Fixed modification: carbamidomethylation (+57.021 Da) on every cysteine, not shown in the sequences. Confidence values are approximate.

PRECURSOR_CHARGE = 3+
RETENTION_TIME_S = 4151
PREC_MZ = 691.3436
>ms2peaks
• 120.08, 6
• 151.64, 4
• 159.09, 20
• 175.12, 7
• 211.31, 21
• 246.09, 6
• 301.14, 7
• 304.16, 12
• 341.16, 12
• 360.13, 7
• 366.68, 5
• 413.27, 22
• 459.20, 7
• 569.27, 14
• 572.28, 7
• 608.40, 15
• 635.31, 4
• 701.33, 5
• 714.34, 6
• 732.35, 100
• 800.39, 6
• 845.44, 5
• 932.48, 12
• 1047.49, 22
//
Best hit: MNNVLPGWIDSLPTTEER
Match probability: 99%
Modified residues: none; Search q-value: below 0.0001; Protein: Oxidoreductase, short-chain dehydrogenase/reductase family (BruAb1_0734, Q57E26); Species: Brucella abortus; Neutral mass: 2071.009 Da
Labelled peaks:
159.09  imm. W
175.12  y1
246.09  b2
304.16  y2
341.16  PGW internal
360.13  b3
366.68  y6++
459.20  b4
569.27  PGWID internal
572.28  b5
635.31  y5
714.34  y6-H2O
732.35  y6
845.44  y7
932.48  y8
1047.49  y9

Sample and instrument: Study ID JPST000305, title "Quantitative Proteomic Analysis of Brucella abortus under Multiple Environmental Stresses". Sample species: Brucella abortus. Recorded for this sample: strain: 104-M; material: cells. The proteins were cleaved with trypsin. Mass spectrometer: Q Exactive.